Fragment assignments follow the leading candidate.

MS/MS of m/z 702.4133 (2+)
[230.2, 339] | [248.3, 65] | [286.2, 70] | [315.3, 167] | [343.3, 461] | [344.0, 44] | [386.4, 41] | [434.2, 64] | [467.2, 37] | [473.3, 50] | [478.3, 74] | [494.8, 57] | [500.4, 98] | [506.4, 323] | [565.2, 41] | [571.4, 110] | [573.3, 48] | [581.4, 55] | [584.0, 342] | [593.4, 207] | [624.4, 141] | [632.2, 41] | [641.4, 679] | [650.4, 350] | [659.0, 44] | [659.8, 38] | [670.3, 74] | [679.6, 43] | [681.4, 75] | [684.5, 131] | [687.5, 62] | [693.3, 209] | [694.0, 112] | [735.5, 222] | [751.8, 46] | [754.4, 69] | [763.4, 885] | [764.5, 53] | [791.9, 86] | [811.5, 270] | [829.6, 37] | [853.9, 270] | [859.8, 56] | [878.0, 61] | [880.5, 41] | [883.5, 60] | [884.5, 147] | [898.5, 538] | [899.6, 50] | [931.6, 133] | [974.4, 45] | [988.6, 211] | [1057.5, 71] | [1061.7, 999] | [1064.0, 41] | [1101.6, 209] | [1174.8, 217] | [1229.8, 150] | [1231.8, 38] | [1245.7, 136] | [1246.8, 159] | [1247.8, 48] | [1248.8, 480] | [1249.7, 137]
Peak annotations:
473.3 y4
641.4 y6
754.4 y7
811.5 y8
898.5 y9
1061.7 y10
343.3 b1
506.4 b2
593.4 b3
650.4 b4
763.4 b5
931.6 b7
988.6 b8
1101.6 b9
1229.8 b10
286.2 y2-NH3
624.4 y6-NH3
880.5 y9-H2O
315.3 a1
478.3 a2
735.5 a5
693.3 prec-H2O++
764.5 b5 isotope
899.6 y9 isotope
Candidate: [+229.1629]-LYSGLPAGIQR
ID confidence: secure
Mods: a TMT 6/10/11-plex tag on the N-terminus
Chemical formula: C61[13C]4H107N16[15N]O17
Calculated mass: 1402.8135 Da
Share of listed intensity explained: 62%
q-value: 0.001
Source protein: Mitochondrial brown fat uncoupling protein 1 (Ucp1, P12242)
Neutral mass: 1402.812 Da
Order not fixed by the main ion series: P6-A7

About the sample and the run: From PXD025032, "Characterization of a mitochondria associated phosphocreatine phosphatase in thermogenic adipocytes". Species of origin: Mus musculus. The study asks what enzyme drives futile creatine cycling in thermogenic fat cells. A purified mitochondrial fraction with phosphocreatine hydrolase activity was analysed by quantitative proteomics, identifying TNAP, and adipose tissue from mice with adipocyte TNAP depletion was compared with controls. Samples were TMTpro-multiplexed, so each run holds several conditions. Cleaved with trypsin. For these measurements the instrument was Orbitrap Fusion Lumos and fragmentation was done by CID. Fragment m/z values are accurate only to about 0.5.